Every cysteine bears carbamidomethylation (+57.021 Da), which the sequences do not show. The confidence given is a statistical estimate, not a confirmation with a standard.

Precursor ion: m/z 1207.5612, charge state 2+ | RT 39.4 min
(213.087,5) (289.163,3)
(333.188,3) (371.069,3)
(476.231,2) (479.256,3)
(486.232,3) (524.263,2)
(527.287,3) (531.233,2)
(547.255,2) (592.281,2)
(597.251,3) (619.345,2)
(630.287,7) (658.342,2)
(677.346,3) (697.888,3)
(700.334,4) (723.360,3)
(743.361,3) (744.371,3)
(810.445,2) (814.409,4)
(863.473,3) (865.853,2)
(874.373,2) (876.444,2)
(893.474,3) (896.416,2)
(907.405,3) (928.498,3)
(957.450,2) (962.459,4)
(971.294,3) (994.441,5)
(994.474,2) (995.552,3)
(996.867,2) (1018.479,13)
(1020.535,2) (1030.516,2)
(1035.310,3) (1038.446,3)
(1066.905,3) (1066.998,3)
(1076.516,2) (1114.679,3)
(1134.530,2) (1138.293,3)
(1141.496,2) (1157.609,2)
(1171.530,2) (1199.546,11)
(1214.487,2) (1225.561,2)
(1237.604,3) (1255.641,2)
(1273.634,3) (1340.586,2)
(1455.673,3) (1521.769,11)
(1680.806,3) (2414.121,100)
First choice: TYNPATLAELQAM[+15.9949]SPGYDWNR [probable]
Modifications: oxidation on M13 | Calculated monoisotopic mass: 2413.1009 Da | Error: +2.9 ppm | Explained intensity: 50% | Cleavages seen: 7 of 20 | Protein: Zinc metalloprotease (CCNA_03619, A0A0H3CCN8) | Protein positions: 277-297 | Neutral mass: 2413.108 Da
Annotation: 289.163: y2, 547.255: b5, 630.287: b6-H2O, 743.361: b7-H2O, 814.409: b8-H2O, 907.405: y7, 994.441: y8, 1018.479: y18++, 1066.998: y19-NH3++, 1255.641: b12-H2O, 1273.634: b12, 1340.586: y11, 2414.121: p

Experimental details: Material from Caulobacter vibrioides NA1000 was analysed. Experimental condition: strain: NA1000; material: whole cells. The peptides result from digestion with trypsin. The experiment used timsTOF Pro as its mass spectrometer.